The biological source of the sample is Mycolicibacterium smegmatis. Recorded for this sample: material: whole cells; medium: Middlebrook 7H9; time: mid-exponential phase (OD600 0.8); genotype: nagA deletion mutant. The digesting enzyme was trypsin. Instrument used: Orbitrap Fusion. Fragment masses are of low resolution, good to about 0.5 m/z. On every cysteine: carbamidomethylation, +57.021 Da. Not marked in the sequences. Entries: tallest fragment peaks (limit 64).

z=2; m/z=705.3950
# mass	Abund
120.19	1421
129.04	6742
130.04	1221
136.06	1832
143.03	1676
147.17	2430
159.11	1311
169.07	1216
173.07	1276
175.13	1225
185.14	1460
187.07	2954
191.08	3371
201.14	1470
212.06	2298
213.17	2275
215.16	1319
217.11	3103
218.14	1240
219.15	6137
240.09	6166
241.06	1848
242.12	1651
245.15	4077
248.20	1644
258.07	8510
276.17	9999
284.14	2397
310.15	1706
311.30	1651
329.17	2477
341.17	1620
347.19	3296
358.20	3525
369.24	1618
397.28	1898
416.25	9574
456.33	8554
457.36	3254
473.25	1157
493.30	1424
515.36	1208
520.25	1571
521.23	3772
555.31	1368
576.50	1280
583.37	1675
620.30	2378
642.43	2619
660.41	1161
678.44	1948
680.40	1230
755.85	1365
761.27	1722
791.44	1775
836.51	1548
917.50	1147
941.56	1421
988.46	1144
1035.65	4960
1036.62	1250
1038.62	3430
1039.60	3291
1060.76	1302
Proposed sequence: AFGVPFIYVPATK
Estimated probability: 99%
Modifications: none
Share of listed intensity explained: 41%
Cleavages seen: 8 of 12
Measured neutral mass: 1408.775 Da
Assigned peaks: {"Imm-F": 120.19, "y1-18": 129.04, "Imm-Y": 136.06, "y1": 147.17, "a2": 191.08, "b2-18": 201.14, "b2": 219.15, "y2 or a3": 248.20, "b3-18": 258.07, "b3": 276.17, "a4": 347.19, "y4": 416.25, "y5": 515.36, "y6-18": 660.41, "y6": 678.44, "y7": 791.44, "y9": 1035.65, "y9 isotope": 1036.62}